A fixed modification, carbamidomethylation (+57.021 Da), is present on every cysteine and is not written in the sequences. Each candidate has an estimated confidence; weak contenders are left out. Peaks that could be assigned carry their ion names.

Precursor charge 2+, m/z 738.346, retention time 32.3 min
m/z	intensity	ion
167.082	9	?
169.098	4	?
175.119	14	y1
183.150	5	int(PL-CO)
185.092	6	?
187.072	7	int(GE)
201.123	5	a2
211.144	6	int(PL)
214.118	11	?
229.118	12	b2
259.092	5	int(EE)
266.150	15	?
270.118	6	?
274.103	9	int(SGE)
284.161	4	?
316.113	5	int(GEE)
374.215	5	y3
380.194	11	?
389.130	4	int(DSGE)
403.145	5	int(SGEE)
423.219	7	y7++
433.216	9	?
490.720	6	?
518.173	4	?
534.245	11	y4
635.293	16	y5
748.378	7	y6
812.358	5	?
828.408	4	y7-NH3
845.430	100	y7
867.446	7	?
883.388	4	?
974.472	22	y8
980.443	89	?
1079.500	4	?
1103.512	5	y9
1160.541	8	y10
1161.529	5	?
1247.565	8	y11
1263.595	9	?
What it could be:
- LDSGEEPLTCAQR: 99%
Modifications: only the fixed ones
Explained intensity: 56%
Bonds covered: 10 of 12
Order taken from the database: L1-D2, A11-Q12
Probably co-isolated: VNPSVPAYTDSNGR (2+), giving b2 (214.118); y4 (433.216); y7 (812.358); y8 (883.388); y9 (980.443); y12 (1263.595)

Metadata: Sample: Moorella thermoacetica ATCC 39073. The sample: strain: ATCC 39073. Peptides were produced with trypsin as the protease. Instrument = Orbitrap Fusion Lumos; fragmentation = HCD.